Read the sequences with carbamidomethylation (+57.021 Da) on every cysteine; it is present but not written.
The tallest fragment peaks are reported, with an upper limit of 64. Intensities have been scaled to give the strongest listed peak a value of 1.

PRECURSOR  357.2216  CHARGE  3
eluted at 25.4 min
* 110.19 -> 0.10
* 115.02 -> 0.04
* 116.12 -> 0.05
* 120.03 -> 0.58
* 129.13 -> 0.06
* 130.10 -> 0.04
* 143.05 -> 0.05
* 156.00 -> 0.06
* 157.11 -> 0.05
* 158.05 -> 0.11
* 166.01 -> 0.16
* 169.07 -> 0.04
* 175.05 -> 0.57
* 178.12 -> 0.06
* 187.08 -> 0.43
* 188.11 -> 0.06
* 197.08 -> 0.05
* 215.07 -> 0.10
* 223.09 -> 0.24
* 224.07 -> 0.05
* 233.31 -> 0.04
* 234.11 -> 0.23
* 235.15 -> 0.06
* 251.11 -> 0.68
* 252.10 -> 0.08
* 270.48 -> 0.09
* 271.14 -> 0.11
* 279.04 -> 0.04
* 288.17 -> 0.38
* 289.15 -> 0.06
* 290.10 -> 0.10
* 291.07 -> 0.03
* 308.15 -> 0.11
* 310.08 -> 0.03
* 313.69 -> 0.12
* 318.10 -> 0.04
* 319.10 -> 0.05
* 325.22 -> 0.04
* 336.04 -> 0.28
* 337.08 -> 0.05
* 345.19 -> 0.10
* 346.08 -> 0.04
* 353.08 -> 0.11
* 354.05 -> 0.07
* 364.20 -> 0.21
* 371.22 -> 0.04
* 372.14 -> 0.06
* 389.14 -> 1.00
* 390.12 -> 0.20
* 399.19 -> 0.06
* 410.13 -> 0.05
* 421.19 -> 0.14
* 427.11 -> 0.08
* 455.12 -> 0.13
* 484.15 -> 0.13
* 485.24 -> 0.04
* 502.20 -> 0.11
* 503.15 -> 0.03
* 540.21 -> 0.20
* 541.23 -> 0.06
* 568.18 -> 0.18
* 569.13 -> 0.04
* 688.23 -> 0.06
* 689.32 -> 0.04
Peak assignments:
y3	389.14
b2	251.11
imm. F	120.03
y1	175.05
y2	288.17
a2	223.09
b3	364.20
y3 iso1	390.12
b5	568.18
b4	421.19
y1-NH3	158.05
y4	502.20
y2-NH3	271.14
y3-NH3	372.14
y3-H2O	371.22
b5 iso1	569.13
y5 2+	325.22
y4 iso1	503.15
ID: LHLGFLTIR (99%)
Chemical formula: C51H84N14O11 | Monoisotopic mass: 1068.6444 Da | Precursor mass error: -1.3 ppm | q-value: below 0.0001 | Species: Drosophila melanogaster | Neutral mass: 1068.643 Da | Residues the ladder does not order: L1-H2

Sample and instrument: Organisms in this study: Drosophila melanogaster and Homo sapiens. The study identifies INTS13 germline variants in families with an oral-facial-digital ciliopathy and tests how they affect Integrator complex assembly. These runs are affinity pull-downs from nuclear extracts of S2 cells expressing tagged wild-type INTS13, the two patient-derived INTS13 variants, or INTS15, compared with control pull-downs, to identify co-purifying Integrator subunits. Sample details: strain: S2. The protease used was trypsin. Source instrument: Orbitrap Fusion. Expect fragment mass errors of up to 0.5 m/z.